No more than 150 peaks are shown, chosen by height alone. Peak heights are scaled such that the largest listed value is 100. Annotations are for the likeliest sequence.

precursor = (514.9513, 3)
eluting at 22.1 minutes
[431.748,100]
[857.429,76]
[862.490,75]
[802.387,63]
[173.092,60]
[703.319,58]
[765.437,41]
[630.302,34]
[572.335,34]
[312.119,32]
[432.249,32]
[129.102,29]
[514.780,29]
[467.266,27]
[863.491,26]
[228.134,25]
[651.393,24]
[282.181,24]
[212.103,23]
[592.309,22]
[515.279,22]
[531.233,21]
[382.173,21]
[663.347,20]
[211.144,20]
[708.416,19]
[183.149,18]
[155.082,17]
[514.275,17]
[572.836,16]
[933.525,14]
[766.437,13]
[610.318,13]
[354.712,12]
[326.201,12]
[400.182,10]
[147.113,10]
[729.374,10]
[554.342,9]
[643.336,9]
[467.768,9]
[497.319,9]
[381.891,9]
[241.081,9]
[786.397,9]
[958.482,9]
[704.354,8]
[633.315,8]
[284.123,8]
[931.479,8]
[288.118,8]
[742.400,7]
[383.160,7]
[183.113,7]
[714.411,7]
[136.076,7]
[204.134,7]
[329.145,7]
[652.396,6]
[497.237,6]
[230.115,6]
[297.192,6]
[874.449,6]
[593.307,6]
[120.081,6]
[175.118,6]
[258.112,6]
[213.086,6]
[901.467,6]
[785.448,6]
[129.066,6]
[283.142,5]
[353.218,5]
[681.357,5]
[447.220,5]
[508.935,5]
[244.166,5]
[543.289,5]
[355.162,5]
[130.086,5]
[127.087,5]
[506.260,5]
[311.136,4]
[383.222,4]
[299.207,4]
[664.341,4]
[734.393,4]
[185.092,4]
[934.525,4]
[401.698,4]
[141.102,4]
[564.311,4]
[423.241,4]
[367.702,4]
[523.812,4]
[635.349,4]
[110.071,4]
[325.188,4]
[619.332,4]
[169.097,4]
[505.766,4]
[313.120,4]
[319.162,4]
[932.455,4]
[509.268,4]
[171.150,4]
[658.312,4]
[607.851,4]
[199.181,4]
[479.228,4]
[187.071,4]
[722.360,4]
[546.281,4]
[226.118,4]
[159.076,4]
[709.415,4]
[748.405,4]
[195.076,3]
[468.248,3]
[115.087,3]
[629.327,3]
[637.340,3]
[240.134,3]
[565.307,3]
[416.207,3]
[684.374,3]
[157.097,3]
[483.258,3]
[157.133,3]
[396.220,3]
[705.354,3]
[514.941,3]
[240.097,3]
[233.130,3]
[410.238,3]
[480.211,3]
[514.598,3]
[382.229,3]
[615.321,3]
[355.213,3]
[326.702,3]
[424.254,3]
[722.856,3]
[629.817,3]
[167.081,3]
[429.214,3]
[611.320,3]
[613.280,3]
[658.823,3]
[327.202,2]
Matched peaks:
- y(9) 2+, 431.748
- y(9), 862.490
- y(8), 765.437
- y(12) 2+, 572.335
- b(3)-NH3, 312.119
- y(9) 2+ 13C, 432.249
- y(1)-H2O, 129.102
- y(10) 2+, 467.266
- y(9) 13C, 863.491
- y(6), 651.393
- int(APL), 282.181
- int(PGG), 212.103
- b(6)-H2O, 592.309
- b(4)-H2O, 382.173
- b(7)-H2O, 663.347
- int(PL), 211.144
- y(7), 708.416
- int(PL-CO), 183.149
- int(PG), 155.082
- y(12) 2+ 13C, 572.836
- y(10), 933.525
- y(8) 13C, 766.437
- b(6), 610.318
- y(7) 2+, 354.712
- y(6) 2+, 326.201
- b(4), 400.182
- y(1), 147.113
- y(5), 554.342
- y(10) 2+ 13C, 467.768
- y(4), 497.319
- b(2)-NH3, 241.081
- b(4)-NH3, 383.160
- b(3), 329.145
- y(6) 13C, 652.396
- b(5), 497.237
- a(2), 230.115
- b(10)-H2O, 874.449
- b(6)-H2O 13C, 593.307
- b(2), 258.112
- int(APGG), 283.142
- int(AAPL), 353.218
- b(7), 681.357
- y(2), 244.166
- y(1)-NH3, 130.086
- int(PG-CO), 127.087
- b(3)-H2O, 311.136
- y(8) 2+, 383.222
- y(10) 13C, 934.525
- int(AP-CO), 141.102
- y(11) 2+, 523.812
- int(AP), 169.097
- b(3)-NH3 13C, 313.120
- y(13) 2+, 607.851
- b(5)-H2O, 479.228
- int(APG), 226.118
- y(7) 13C, 709.415
- y(8)-NH3, 748.405
- int(AAP), 240.134
- b(2)-H2O, 240.097
- b(5)-NH3, 480.211
- y(7) 2+ 13C, 355.213
- y(6) 2+ 13C, 326.702
- b(6) 13C, 611.320
Top candidate: QEAAPLAPGGPGPRPK [near certain, 99%]
Mods: none; Calculated monoisotopic mass: 1541.8314 Da; Precursor mass error: +0.4 ppm; Matched intensity: 54%; Cleavages seen: 13 of 15; Observed mass: 1541.832 Da; Residues whose order the peaks leave open: Q1-E2, P13-R14

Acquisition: Experimental condition: run type: standard. Fragmented by HCD. The sample consists of synthetic peptides.